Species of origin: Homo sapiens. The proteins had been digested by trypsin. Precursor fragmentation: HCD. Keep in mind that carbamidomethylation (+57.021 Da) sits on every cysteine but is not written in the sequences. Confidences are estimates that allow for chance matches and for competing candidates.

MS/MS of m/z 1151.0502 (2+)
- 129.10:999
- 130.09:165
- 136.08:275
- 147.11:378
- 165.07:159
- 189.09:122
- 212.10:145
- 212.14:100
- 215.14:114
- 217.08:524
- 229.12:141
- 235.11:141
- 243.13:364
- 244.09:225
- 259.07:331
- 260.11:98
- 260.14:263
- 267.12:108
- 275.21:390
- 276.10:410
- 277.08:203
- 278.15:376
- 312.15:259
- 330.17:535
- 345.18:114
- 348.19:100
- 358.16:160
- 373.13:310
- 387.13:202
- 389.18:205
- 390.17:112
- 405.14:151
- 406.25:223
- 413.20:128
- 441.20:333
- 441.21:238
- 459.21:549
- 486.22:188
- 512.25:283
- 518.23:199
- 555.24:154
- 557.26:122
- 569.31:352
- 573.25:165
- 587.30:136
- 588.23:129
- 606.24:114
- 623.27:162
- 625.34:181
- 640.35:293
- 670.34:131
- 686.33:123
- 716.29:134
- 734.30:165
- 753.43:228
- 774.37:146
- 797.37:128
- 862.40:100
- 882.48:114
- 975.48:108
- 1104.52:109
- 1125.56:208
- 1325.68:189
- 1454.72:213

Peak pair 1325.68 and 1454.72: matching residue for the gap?
Spacing 129.04 -> glutamate (E), residue mass 129.04.

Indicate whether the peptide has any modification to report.
Yes. To report: oxidation on M5.

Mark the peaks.
147.11 [y1 +K], 275.21 [y2 +K], 406.25 [y3 +M], 569.31 [y4 +Y], 640.35 [y5 +A], 753.43 [y6 +L], 882.48 [y7 +E], 1125.56 [y9 +NE], 1325.68 [y11 +SL], 1454.72 [y12 +E], 217.08 [b2 +TD], 330.17 [b3 +L], 459.21 [b4 +E], 606.24 [b5 +M(+15.99)], 734.30 [b6 +Q], 129.10 [y1-H2O], 130.09 [y1-NH3], 312.15 [b3-H2O], 441.20 [b4-H2O], 588.23 [b5-H2O], 716.29 [b6-H2O], 189.09 [a2], 215.14 [int LE-CO], 229.12 [int DL], 235.11 [int AY], 243.13 [int LE], 244.09 [int NE], 259.07 [int EM(+15.99)-H2O], 260.14 [int MK], 276.10 [int M(+15.99)Q], 277.08 [int EM(+15.99)], 348.19 [int LAY], 358.16 [int DLE], 373.13 [int NEE], 387.13 [int EM(+15.99)Q-H2O], 389.18 [int M(+15.99)QI], 390.17 [int LEM(+15.99)], 405.14 [int EM(+15.99)Q], 486.22 [int LNEE], 518.23 [int LEM(+15.99)Q], 136.08 [imm Y]

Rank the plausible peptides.
TDLEM(+15.99)QIESLNEELAYMKK - 99%

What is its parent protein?
Keratin, type I cytoskeletal 12 (KRT12, Q99456), residues 247 to 265 (shared; other genes: 1).

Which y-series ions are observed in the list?
y1, y2, y3, y4, y5, y6, y7, y9, y11 and y12.

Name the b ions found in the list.
b2, b3, b4, b5 and b6.